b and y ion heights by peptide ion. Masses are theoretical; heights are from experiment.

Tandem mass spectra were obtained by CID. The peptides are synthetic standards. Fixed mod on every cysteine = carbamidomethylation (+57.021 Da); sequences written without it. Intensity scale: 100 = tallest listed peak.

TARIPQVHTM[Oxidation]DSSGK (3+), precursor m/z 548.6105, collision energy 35
329.193 6 (b3)
334.198 18 (b6++)
378.198 59 (y4)
383.732 6 (b7++)
439.687 24 (y8++)
442.277 12 (b4)
452.262 41 (b8++)
489.221 29 (y9++)
493.225 12 (y5)
502.785 35 (b9++)
539.330 41 (b5)
576.303 12 (b10++)
601.777 41 (y11++)
633.817 100 (b11++)
640.261 12 (y6)
658.319 12 (y12++)
667.389 47 (b6)
677.333 29 (b12++)
720.849 12 (b13++)
736.370 18 (y13++)
741.308 53 (y7)
749.359 47 (b14++)
766.457 59 (b7)
878.367 18 (y8)
977.436 6 (y9)

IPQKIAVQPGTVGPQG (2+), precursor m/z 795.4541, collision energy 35
301.151 5 (y3)
358.172 11 (y4)
457.241 3 (y5)
467.298 2 (b4)
558.288 2 (y6)
580.382 4 (b5)
615.310 2 (y7)
651.419 11 (b6)
690.386 2 (y14++)
693.909 5 (b14++)
712.362 100 (y8)
738.912 11 (y15++)
750.487 40 (b7)
757.938 9 (b15++)
840.421 24 (y9)
878.546 84 (b8)
939.489 6 (y10)
975.599 2 (b9)
1010.527 3 (y11)
1032.620 2 (b10)
1123.611 2 (y12)
1133.668 6 (b11)
1232.736 25 (b12)
1251.706 1 (y13)
1289.758 8 (b13)

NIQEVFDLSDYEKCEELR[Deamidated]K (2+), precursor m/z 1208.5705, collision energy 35
356.193 3 (b3)
417.282 6 (y3)
485.235 26 (b4)
546.325 5 (y4)
584.304 30 (b5)
675.367 2 (y5)
731.372 10 (b6)
791.375 1 (b13++)
835.398 8 (y6)
843.388 2 (y13++)
846.399 28 (b7)
871.391 4 (b14++)
916.922 6 (y14++)
935.912 9 (b15++)
959.483 25 (b8)
963.493 16 (y7)
966.456 5 (y15++)
1000.433 57 (b16++)
1030.978 10 (y16++)
1046.515 15 (b9)
1056.975 100 (b17++)
1092.535 10 (y8)
1095.007 3 (y17++)
1135.518 4 (b18++)
1151.549 4 (y18++)
1161.542 28 (b10)
1255.599 23 (y9)
1324.606 8 (b11)
1370.626 11 (y10)
1453.648 23 (b12)
1457.658 19 (y11)
1570.742 23 (y12)
1581.743 8 (b13)
1685.769 5 (y13)
1741.774 4 (b14)
1832.837 10 (y14)
1870.816 14 (b15)
1931.906 3 (y15)

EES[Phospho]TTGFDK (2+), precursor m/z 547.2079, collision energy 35
259.092 8 (b2)
262.140 73 (y2)
284.142 2 (y5++)
409.208 24 (y3)
418.165 9 (y7++)
426.091 5 (b3)
466.230 100 (y4)
482.687 5 (y8++)
527.138 8 (b4)
567.277 64 (y5)
668.325 18 (y6)
832.276 7 (b7)
835.323 32 (y7)
947.303 5 (b8)
964.366 4 (y8)

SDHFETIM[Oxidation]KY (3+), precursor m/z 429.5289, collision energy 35
182.081 23 (y1)
229.109 4 (y3++)
285.651 15 (y4++)
308.622 15 (b5++)
310.176 8 (y2)
336.175 25 (y5++)
340.125 2 (b3)
359.146 19 (b6++)
415.688 27 (b7++)
457.212 100 (y3)
474.231 2 (y7++)
487.194 2 (b4)
489.205 4 (b8++)
542.760 2 (y8++)
553.253 10 (b9++)
570.296 23 (y4)
600.274 2 (y9++)
616.236 15 (b5)
671.343 10 (y5)
717.284 19 (b6)

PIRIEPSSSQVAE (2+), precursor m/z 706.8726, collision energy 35
219.098 2 (y2)
318.166 2 (y3)
367.245 7 (b3)
440.748 1 (b8++)
446.225 1 (y4)
480.329 4 (b4)
484.264 4 (b9++)
533.257 3 (y5)
548.293 52 (b10++)
597.828 100 (b11++)
609.372 49 (b5)
620.289 5 (y6)
633.346 98 (b12++)
658.346 1 (y12++)
793.457 6 (b7)
804.373 29 (y8)
880.489 8 (b8)
933.416 2 (y9)
967.521 6 (b9)
1046.500 2 (y10)
1095.579 21 (b10)
1194.648 12 (b11)
1202.601 2 (y11)
1265.685 2 (b12)

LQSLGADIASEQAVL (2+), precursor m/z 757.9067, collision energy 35
329.182 12 (b3)
430.266 18 (y4)
442.266 18 (b4)
499.287 6 (b5)
559.309 6 (y5)
570.325 35 (b6)
646.341 65 (y6)
685.352 29 (b7)
717.378 71 (y7)
798.436 65 (b8)
830.462 18 (y8)
869.473 100 (b9)
945.489 29 (y9)
956.505 18 (b10)
1016.526 6 (y10)
1073.547 24 (y11)
1085.547 35 (b11)
1186.631 12 (y12)
1213.606 18 (b12)
1284.643 76 (b13)

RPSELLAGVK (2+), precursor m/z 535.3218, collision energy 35
246.181 9 (y2)
254.161 10 (b2)
303.203 22 (y3)
341.193 2 (b3)
348.706 3 (b6++)
365.229 3 (y7++)
374.240 24 (y4)
384.224 17 (b7++)
412.735 31 (b8++)
457.271 10 (y9++)
462.269 10 (b9++)
470.236 18 (b4)
487.324 11 (y5)
583.320 10 (b5)
600.408 13 (y6)
696.404 34 (b6)
729.451 3 (y7)
767.441 38 (b7)
816.483 7 (y8)
824.462 93 (b8)
913.535 29 (y9)
923.531 100 (b9)

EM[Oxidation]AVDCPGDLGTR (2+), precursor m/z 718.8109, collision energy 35
276.167 3 (y2)
277.085 3 (b2)
333.188 21 (y3)
348.122 3 (b3)
358.190 2 (y7++)
438.206 2 (y8++)
446.272 64 (y4)
447.191 16 (b4)
545.253 9 (y10++)
561.299 24 (y5)
562.218 13 (b5)
618.321 4 (y6)
654.290 4 (y12++)
715.373 6 (y7)
875.404 52 (y8)
876.323 16 (b8)
990.431 100 (y9)
991.350 37 (b9)
1089.499 13 (y10)
1104.434 6 (b10)
1160.536 19 (y11)
1161.455 8 (b11)
1262.503 2 (b12)

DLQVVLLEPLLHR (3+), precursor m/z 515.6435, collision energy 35
175.119 2 (y1)
229.118 13 (b2)
318.203 6 (y5++)
357.177 12 (b3)
382.724 4 (y6++)
425.262 3 (y3)
439.266 37 (y7++)
456.245 11 (b4)
495.808 17 (y8++)
545.343 39 (y9++)
555.314 5 (b5)
594.877 65 (y10++)
635.399 5 (y5)
658.906 100 (y11++)
668.398 4 (b6)
764.441 2 (y6)
781.482 2 (b7)

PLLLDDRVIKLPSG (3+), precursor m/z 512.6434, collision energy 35
211.144 9 (b2)
260.124 7 (y3)
324.228 5 (b3)
373.208 2 (y4)
435.282 7 (y8++)
437.312 2 (b4)
492.795 100 (y9++)
501.303 2 (y5)
550.309 7 (y10++)
552.339 23 (b5)
582.361 2 (b10++)
606.851 15 (y11++)
638.903 4 (b11++)
663.393 68 (y12++)
667.366 1 (b6)
719.935 26 (y13++)

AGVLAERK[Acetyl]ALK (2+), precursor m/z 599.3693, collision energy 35
228.134 12 (b3)
260.197 13 (y2)
331.234 5 (y3)
341.218 3 (b4)
412.255 7 (b5)
429.264 10 (y7++)
434.256 17 (b8++)
469.775 23 (b9++)
485.806 36 (y8++)
501.340 8 (y4)
526.317 4 (b10++)
535.340 12 (y9++)
541.298 6 (b6)
563.851 11 (y10++)
657.441 29 (y5)
697.399 9 (b7)
786.483 22 (y6)
857.520 41 (y7)
867.505 14 (b8)
938.542 83 (b9)
970.604 17 (y8)
1051.626 100 (b10)
1069.673 15 (y9)

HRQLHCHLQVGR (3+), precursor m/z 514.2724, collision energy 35
175.119 7 (y1)
211.617 2 (b3++)
232.140 8 (y2)
268.159 2 (b4++)
286.679 2 (y5++)
294.167 11 (b2)
331.209 18 (y3)
336.688 30 (b5++)
355.209 37 (y6++)
416.703 43 (b6++)
422.226 6 (b3)
435.224 64 (y7++)
459.267 74 (y4)
485.233 79 (b7++)
503.754 44 (y8++)
535.310 21 (b4)
541.775 29 (b8++)
560.296 7 (y9++)
572.352 100 (y5)
605.804 34 (b9++)
624.325 5 (y10++)
655.338 18 (b10++)
672.369 64 (b5)
683.849 24 (b11++)
702.375 14 (y11++)
709.410 64 (y6)
832.399 9 (b6)
869.441 22 (y7)
969.458 1 (b7)
1006.500 2 (y8)